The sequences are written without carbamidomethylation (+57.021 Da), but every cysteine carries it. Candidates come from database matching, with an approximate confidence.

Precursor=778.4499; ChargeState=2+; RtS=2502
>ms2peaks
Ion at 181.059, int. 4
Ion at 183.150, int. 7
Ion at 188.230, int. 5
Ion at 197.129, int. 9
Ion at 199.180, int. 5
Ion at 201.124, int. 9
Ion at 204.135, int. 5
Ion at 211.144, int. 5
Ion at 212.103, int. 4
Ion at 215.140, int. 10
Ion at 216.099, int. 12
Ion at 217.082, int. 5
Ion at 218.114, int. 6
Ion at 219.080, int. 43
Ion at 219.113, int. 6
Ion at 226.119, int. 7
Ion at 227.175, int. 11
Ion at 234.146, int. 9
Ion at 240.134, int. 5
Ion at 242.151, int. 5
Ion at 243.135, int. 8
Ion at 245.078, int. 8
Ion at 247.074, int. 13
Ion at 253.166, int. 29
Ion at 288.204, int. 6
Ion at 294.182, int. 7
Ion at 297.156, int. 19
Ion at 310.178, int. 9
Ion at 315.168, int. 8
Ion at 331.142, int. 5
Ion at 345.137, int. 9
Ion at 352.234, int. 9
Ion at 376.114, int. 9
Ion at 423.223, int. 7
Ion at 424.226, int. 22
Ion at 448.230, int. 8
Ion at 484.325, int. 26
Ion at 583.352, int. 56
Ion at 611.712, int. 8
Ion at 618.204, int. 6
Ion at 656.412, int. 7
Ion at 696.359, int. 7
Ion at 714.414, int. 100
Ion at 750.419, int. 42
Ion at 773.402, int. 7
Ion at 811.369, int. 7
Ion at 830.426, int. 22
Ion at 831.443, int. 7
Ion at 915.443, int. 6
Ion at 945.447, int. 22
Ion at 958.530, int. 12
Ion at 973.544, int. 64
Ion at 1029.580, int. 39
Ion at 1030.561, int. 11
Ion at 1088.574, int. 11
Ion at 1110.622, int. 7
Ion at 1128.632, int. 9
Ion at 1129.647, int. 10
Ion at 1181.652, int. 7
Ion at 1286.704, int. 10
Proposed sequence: LRVVDGAQSIAAVTR
Reliability: 0.90
Modified residues: none
Formula: C66H118N22O21
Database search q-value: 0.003
From protein: Adenylate kinase (LMXM_23_1690, E9AWG6)
Location: 262-276
Taxon: Leishmania mexicana
Order not shown by the fragments: L1-R2, G6-A11, V13-R15
Ions assigned:
  242.151 internal AAV
  253.166 b2-NH3
  352.234 b3-NH3
  583.352 b5
  973.544 y10
  1088.574 y11
  1110.622 b11
  1181.652 b12
  1286.704 y13

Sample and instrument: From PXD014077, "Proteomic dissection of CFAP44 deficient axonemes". Taxon: Leishmania mexicana MHOM/GT/2001/U1103. Recorded for this sample: strain: MHOM/GT/2001/U1103 Cas9 T7; material: flagellar skeletons (axonemes) of promastigotes; genotype: parental (Cas9 T7); extract: detergent- and salt-insoluble flagellar skeleton fraction. Protease used: trypsin. Instrument = Q Exactive; fragmentation = HCD.